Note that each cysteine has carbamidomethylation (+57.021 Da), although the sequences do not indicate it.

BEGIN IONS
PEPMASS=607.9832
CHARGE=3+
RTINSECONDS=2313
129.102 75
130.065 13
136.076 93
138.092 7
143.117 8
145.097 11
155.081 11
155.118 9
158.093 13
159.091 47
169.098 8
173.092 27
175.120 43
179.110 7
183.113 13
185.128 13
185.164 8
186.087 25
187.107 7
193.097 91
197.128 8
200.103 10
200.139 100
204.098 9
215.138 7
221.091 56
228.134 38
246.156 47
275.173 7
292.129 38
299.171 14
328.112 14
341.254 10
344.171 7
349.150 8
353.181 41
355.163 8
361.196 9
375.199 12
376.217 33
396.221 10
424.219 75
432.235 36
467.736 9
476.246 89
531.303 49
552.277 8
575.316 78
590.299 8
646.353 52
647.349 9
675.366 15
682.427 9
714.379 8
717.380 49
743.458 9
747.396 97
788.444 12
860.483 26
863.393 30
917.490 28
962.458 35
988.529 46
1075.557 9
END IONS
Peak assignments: y1 +R = 175.120, y2 +A = 246.156, y3 +E = 375.199, y4 +T = 476.246, y5 +V = 575.316, y6 +A = 646.353, y7 +T = 747.396, y8 +L = 860.483, b2 +GY = 221.091, b3 +A = 292.129, b8 = 863.393, b9 +V = 962.458, y1-NH3 = 158.093, a2 = 193.097, internal-TA-CO = 145.097, internal-TA-H2O = 155.081, internal-TA = 173.092, internal-LT-H2O = 197.128, internal-AQ = 200.103, internal-LT = 215.138, imm Y = 136.076
Shortlist:
1) GYAAQEKDVLTAVTEAR - very strong
Elemental formula: C78H128N22O28; Monoisotopic mass: 1820.9268 Da; Precursor error: +0.5 ppm; Bond coverage: 11 of 16; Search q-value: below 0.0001; Protein's organism: Caulobacter vibrioides; Order not fixed by the main ion series: G1-Y2, A4-D8
Apparently also in the isolation window: KIVSDGNGM[+15.9949]NAWVAWR, 3+, precursor 607.30. Ions: b3 = 341.254, y2 = 361.196, y3 = 432.235, y4 = 531.303, b7 = 714.379, y5 = 717.380

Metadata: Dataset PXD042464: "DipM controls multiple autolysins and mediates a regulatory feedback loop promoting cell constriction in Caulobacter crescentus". The sample was obtained from Caulobacter vibrioides. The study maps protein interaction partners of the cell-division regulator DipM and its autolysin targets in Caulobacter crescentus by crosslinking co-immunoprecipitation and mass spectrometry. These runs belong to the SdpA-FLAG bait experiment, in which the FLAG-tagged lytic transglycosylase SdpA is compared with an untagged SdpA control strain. Sample details: strain: NA1000 derivative; material: cells; extract: anti-FLAG co-immunoprecipitation after formaldehyde crosslinking. The enzyme used for digestion was trypsin. The mass spectrometer used was Q Exactive Plus, with HCD as the fragmentation method.